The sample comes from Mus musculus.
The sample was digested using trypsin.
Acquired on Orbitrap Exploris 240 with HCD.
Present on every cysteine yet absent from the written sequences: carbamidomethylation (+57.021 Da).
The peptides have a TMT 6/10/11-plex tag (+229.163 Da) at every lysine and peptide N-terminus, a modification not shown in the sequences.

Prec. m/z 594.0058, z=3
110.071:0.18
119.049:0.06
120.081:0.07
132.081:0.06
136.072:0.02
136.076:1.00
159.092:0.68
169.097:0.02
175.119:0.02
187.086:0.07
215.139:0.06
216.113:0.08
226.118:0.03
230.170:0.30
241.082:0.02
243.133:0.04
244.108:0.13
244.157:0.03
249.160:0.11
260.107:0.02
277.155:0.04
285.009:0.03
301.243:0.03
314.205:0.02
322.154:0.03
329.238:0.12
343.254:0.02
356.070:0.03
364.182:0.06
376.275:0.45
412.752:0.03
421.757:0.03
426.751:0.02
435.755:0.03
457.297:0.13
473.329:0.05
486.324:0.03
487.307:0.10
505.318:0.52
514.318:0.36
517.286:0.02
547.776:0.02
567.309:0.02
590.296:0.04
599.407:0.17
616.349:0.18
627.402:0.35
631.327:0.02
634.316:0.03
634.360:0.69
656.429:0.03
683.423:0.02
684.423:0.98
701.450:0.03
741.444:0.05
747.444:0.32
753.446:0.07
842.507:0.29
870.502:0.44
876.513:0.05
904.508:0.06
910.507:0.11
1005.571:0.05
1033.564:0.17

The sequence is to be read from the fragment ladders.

The precursor at m/z 594.0058 with charge 3+ has a neutral mass of 1778.996 Da.

We read the y series from the C-terminus, starting from water plus a proton (19.018):
y1 376.275: +357.257 = K(+229.16)
y2 505.318: +129.043 = E
y3 634.360: +129.042 = E
y4 747.444: +113.084 = L/I
y5 910.507: +163.063 = Y
From: last y ion; to: whole peptide (MH+); difference: 869.50 = an open gap

Here is the b series, read from the N-terminus and starting from a proton (1.007):
b1 329.238: +328.231 = V with the terminal +229.16
b2 457.297: +128.059 = Q
b3 514.318: +57.021 = G
b4 627.402: +113.084 = L/I
b5 684.423: +57.021 = G
b6 870.502: +186.079 = W
b7 1033.564: +163.062 = Y

The spectrum matches VQGIGWYLEEK, whose calculated mass is 1778.997 Da. These steps cannot tell L from I.

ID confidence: almost certain
Peak labels:
| m/z | ion |
|---|---|
| 376.275 | y1 |
| 505.318 | y2 |
| 634.360 | y3 |
| 747.444 | y4 |
| 910.507 | y5 |
| 329.238 | b1 |
| 457.297 | b2 |
| 514.318 | b3 |
| 627.402 | b4 |
| 684.423 | b5 |
| 870.502 | b6 |
| 1033.564 | b7 |
| 487.307 | y2-H2O |
| 244.157 | y2-H2O²⁺ |
| 616.349 | y3-H2O |
| 301.243 | a1 |
| 486.324 | a3 |
| 599.407 | a4 |
| 656.429 | a5 |
| 842.507 | a6 |
| 1005.571 | a7 |
| 215.139 | internal-LE-CO |
| 216.113 | internal-GW-CO |
| 243.133 | internal-LE |
| 244.108 | internal-GW |
| 249.160 | internal-YL-CO |
| 277.155 | internal-YL |
| 136.076 | immonium Y |
| 159.092 | immonium W |
| 230.170 | cleaved tag |